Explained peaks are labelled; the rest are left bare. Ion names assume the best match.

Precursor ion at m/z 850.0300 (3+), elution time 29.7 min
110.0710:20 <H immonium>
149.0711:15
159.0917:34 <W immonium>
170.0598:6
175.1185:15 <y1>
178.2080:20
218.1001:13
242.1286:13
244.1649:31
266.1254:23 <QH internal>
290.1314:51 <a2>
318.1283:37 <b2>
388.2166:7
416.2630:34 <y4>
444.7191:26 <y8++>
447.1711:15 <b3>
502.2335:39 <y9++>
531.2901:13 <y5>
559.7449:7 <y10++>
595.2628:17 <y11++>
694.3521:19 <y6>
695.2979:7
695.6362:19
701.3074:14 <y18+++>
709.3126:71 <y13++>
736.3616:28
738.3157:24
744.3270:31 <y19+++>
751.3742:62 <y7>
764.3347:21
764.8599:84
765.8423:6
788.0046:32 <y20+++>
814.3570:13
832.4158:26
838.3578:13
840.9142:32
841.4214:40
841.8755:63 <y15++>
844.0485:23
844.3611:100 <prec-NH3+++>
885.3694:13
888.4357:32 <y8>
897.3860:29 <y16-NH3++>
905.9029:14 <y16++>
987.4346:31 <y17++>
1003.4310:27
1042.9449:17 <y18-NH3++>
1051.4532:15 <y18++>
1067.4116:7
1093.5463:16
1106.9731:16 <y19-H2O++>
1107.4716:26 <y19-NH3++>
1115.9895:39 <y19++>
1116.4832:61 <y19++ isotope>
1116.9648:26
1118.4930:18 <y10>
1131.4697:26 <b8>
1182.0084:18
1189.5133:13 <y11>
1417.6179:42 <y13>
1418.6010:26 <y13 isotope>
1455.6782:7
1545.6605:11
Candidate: WMEQYQHQPMADDHGYDAVAR
Reliability: 0.99
Matched intensity: 67% | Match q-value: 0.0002 | Order not fixed by the main ion series: H7-Q8, P9-M10, A18-A20

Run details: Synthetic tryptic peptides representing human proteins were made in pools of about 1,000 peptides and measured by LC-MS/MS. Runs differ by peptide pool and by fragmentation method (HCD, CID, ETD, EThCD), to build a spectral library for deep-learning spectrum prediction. Sample details: run type: standard; material: synthetic tryptic peptide pool. The mass spectrometer used was Orbitrap Fusion ETD, with HCD as the fragmentation method. Source: synthetic peptides.